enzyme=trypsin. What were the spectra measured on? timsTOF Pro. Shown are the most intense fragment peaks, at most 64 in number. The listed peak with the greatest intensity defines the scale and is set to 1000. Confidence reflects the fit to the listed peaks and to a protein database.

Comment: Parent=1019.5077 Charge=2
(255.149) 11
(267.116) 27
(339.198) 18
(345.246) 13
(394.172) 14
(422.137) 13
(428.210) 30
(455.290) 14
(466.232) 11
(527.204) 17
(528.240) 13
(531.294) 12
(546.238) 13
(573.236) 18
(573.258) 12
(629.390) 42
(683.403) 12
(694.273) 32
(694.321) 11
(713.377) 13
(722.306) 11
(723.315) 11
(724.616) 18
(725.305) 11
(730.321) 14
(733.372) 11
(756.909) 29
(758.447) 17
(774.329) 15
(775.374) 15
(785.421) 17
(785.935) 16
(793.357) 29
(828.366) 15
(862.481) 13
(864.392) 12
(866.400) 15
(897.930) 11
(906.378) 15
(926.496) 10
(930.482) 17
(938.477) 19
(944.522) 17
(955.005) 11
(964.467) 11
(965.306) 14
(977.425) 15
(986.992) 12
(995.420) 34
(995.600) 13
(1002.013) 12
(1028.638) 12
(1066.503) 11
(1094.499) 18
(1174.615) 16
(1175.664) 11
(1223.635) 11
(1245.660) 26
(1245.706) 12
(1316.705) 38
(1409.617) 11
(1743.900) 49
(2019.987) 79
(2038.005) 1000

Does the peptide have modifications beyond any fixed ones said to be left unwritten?
The answer is no.

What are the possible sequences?
YMSSGPVAAMVWEGLNVVK
ID confidence: high, 99%
Next best: -

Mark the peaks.
a2 = 267.116 | y3 = 345.246 | int(MVWE) = 546.238 | y6 = 629.390 | a7 = 694.321 | b7 = 722.306 | y14(2+) = 756.909 | y7 = 758.447 | y15(2+) = 785.421 | b8 = 793.357 | b9 = 864.392 | y8-H2O = 926.496 | y8 = 944.522 | b10-H2O = 977.425 | b10 = 995.420 | a11 = 1066.503 | b11 = 1094.499 | y10 = 1174.615 | y11 = 1245.660 | y12 = 1316.705 | b13 = 1409.617 | y17 = 1743.900 | parent = 2038.005